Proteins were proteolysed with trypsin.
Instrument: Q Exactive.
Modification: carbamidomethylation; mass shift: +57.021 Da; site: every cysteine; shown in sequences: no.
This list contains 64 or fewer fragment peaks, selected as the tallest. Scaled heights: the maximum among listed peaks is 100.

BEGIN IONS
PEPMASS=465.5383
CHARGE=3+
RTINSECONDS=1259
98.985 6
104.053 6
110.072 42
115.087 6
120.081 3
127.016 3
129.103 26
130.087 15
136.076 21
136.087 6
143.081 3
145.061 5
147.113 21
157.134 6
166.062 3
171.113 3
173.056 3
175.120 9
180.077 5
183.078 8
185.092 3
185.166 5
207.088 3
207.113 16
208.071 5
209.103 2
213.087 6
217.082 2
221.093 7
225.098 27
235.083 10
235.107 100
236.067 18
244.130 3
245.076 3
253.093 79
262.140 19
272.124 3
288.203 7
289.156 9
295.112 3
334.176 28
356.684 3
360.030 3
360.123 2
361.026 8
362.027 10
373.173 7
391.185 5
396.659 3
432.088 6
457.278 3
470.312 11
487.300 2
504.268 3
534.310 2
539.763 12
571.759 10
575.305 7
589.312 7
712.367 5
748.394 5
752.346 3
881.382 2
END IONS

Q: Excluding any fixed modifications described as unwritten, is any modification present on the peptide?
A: Yes, the peptide bears oxidation on M5.

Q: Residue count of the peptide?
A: Peptide length = 12 residues.

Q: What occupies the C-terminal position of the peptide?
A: Lysine, written K.

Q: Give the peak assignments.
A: 104.053: imm M, 110.072: imm H, 129.103: y1-H2O, 130.087: y1-NH3, 147.113: y1, 225.098: a2, 235.083: b2-H2O, 244.130: y2-H2O, 253.093: b2, 262.140: y2, 356.684: y6(2+), 360.123: internal PDM[Oxidation], 373.173: y3-H2O, 391.185: y3, 504.268: y4, 539.763: y10-CH4SO(2+), 571.759: y10(2+), 575.305: y5, 712.367: y6

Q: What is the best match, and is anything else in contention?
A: DHPDM[Oxidation]AHAIEDK
Certainty: 0.99